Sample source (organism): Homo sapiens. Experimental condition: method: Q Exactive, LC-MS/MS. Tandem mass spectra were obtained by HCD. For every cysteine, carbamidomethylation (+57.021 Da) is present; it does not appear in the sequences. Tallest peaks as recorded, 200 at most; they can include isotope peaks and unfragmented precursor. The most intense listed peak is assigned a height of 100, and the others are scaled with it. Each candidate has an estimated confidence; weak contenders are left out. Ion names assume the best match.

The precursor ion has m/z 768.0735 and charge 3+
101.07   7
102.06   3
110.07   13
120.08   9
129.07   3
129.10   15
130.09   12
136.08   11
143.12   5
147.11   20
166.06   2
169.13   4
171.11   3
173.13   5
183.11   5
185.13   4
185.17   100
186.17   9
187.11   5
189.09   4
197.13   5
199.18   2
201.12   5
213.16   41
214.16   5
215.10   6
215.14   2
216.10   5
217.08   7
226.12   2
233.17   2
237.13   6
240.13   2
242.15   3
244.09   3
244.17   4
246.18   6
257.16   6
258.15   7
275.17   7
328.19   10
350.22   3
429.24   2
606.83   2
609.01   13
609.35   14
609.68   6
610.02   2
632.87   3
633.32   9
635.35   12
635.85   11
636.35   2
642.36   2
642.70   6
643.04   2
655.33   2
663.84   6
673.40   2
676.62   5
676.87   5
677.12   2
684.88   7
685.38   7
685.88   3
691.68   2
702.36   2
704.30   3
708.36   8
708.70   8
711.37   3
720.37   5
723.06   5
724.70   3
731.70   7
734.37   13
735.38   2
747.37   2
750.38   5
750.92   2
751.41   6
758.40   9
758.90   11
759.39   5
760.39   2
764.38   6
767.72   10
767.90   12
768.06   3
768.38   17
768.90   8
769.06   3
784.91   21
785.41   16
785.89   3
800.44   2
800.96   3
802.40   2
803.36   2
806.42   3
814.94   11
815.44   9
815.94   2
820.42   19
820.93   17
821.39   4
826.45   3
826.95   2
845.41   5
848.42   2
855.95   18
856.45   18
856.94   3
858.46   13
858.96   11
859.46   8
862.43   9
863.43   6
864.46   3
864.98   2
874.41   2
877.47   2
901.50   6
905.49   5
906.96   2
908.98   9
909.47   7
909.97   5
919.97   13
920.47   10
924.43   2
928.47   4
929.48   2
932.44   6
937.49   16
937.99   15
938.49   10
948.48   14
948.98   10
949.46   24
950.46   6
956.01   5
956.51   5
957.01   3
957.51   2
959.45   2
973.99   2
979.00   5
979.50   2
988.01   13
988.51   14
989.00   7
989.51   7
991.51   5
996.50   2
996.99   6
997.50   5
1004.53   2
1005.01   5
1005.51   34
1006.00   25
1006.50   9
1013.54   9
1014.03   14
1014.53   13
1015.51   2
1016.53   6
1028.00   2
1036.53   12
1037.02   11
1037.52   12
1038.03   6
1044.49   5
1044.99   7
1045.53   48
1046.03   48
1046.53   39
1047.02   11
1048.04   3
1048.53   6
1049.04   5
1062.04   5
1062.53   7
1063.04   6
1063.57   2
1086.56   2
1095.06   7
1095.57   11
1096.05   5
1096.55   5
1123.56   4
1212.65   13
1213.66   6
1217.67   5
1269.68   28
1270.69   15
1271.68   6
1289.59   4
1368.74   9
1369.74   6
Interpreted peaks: 147.11 -> y1, 275.17 -> y2, 673.40 -> y5, 1016.53 -> y8, 1212.65 -> y10, 606.83 -> y10^2, 1269.68 -> y11, 635.35 -> y11^2, 1368.74 -> y12, 684.88 -> y12^2, 758.40 -> y13^2, 814.94 -> y14^2, 858.46 -> y15^2, 908.98 -> y16^2, 937.49 -> y17^2, 988.01 -> y18^2, 1045.53 -> y19^2, 1095.06 -> y20^2, 213.16 -> b2, 328.19 -> b3, 429.24 -> b4, 129.10 -> y1-18, 130.09 -> y1-17, 257.16 -> y2-18, 258.15 -> y2-17, 806.42 -> y14-17^2, 905.49 -> y17-64^2, 956.01 -> y18-64^2, 979.00 -> y18-18^2, 1036.53 -> y19-18^2, 1015.51 -> b10-18, 949.46 -> b18-17^2, 1005.51 -> b19-18^2, 185.17 -> a2, 169.13 -> int. PV-28, 173.13 -> int. SL-28, 183.11 -> int. SL-18, 187.11 -> int. VD-28, 189.09 -> int. TS, 197.13 -> int. PV, 201.12 -> int. SL, 215.10 -> int. VD, 217.08 -> int. DT, 242.15 -> int. LQ, 101.07 -> immonium Q, 102.06 -> immonium E, 186.17 -> a2 isotope, 214.16 -> b2 isotope, 635.85 -> y11^2 isotope, 636.35 -> y11^2 2nd isotope, 685.38 -> y12^2 isotope, 685.88 -> y12^2 2nd isotope, 758.90 -> y13^2 isotope, 815.44 -> y14^2 isotope, 815.94 -> y14^2 2nd isotope, 858.96 -> y15^2 isotope, 859.46 -> y15^2 2nd isotope, 909.47 -> y16^2 isotope, 909.97 -> y16^2 2nd isotope, 937.99 -> y17^2 isotope, 938.49 -> y17^2 2nd isotope, 956.51 -> y18-64^2 isotope, 957.01 -> y18-64^2 2nd isotope, 957.51 -> y18-64^2 3rd isotope, 979.50 -> y18-18^2 isotope, 988.51 -> y18^2 isotope, 1006.00 -> b19-18^2 isotope, 1006.50 -> b19-18^2 2nd isotope, 1046.03 -> y19^2 isotope, 1046.53 -> y19^2 2nd isotope, 1095.57 -> y20^2 isotope, 1213.66 -> y10 isotope, 1270.69 -> y11 isotope, 1369.74 -> y12 isotope
Likeliest peptide: IVDTGTSLM[Oxidation]VGPVDEVRELQK (99%)
Mods: oxidation on M9 | Theoretical neutral mass: 2301.1886 Da | Mass error: +4.4 ppm | Bond coverage: 15 of 20 | Taxon: Homo sapiens | Observed mass: 2301.199 Da